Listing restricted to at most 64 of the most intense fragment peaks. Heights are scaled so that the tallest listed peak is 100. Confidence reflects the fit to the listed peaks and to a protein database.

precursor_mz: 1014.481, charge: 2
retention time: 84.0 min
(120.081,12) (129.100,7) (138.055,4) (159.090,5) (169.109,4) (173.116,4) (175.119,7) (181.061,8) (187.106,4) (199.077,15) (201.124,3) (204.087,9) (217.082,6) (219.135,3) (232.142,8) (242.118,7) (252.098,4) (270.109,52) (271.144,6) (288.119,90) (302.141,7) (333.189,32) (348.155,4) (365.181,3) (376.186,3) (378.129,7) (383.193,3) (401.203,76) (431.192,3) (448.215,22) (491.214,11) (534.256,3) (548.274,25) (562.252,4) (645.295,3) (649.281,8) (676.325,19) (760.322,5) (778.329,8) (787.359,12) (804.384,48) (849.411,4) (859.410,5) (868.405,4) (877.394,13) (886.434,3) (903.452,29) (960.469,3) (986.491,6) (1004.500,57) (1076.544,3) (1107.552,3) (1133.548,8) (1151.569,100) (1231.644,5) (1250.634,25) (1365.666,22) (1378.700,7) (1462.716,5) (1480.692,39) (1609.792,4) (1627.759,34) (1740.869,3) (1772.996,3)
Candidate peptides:
#1 (+42.01)-SSALFDDVFTVQEVDTGR	almost certain
Elemental formula: C88H134N22O33
Calculated mass: 2026.9484 Da
Intensity explained: 83%
Backbone bonds with an ion: 15 of 17
Neutral mass: 2026.947 Da
Order not shown by the fragments: S1-S2, E13-V14
Assignments: {"y1": 175.119, "y2": 232.142, "y3": 333.189, "y4": 448.215, "y6": 676.325, "y7": 804.384, "y8": 903.452, "y9": 1004.500, "y10": 1151.569, "y11": 1250.634, "y12": 1365.666, "y13": 1480.692, "y14": 1627.759, "b2": 217.082, "b3": 288.119, "b4": 401.203, "b5": 548.274, "b7": 778.329, "b8": 877.394, "y4-NH3": 431.192, "y7-NH3": 787.359, "y8-NH3": 886.434, "y9-H2O": 986.491, "b3-H2O": 270.109, "b4-H2O": 383.193, "b6-H2O": 645.295, "b7-H2O": 760.322, "int TV": 201.124, "int LFD": 376.186, "int FDD": 378.129, "int LFDD": 491.214, "Imm-F": 120.081}

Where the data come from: Cleaved with trypsin.